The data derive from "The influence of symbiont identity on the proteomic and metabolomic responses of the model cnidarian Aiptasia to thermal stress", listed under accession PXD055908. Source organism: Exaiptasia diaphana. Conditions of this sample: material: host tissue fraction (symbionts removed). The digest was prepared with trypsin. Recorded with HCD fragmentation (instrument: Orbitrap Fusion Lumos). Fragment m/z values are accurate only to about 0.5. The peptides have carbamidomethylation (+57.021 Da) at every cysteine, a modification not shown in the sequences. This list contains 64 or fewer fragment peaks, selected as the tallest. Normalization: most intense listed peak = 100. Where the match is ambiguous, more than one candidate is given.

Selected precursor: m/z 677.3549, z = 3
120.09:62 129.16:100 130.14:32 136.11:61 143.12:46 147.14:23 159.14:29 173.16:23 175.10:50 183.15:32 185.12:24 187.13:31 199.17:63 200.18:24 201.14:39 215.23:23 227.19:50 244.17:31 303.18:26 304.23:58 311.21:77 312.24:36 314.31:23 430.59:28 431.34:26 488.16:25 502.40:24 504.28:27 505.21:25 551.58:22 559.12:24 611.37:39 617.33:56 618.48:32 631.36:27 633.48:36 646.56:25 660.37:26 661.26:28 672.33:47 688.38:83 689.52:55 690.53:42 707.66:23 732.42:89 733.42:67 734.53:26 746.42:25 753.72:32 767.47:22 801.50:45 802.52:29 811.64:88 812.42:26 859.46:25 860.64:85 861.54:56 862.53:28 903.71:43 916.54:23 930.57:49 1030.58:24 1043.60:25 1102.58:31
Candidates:
  (pyro)-QAQVDKLYAGLKDLAEER	0.99
Mods: cyclisation to pyroglutamate on the N-terminus | Elemental formula: C89H144N24O30 | Precursor error: -2.5 ppm | Neutral mass: 2029.043 Da | Order taken from the database: Q1-A2, V4-D5, K6-Y8, G10-K12, A15-E16
Identified fragments:
m/z 175.10: y1
m/z 304.23: y2
m/z 504.28: y4
m/z 617.33: y5
m/z 732.42: y6
m/z 1030.58: y9
m/z 551.58: y10(2+)
m/z 753.72: y13(2+)
m/z 183.15: b2
m/z 311.21: b3
m/z 707.66: b13(2+)
m/z 860.64: y15(2+) or y7
m/z 136.11: Y immonium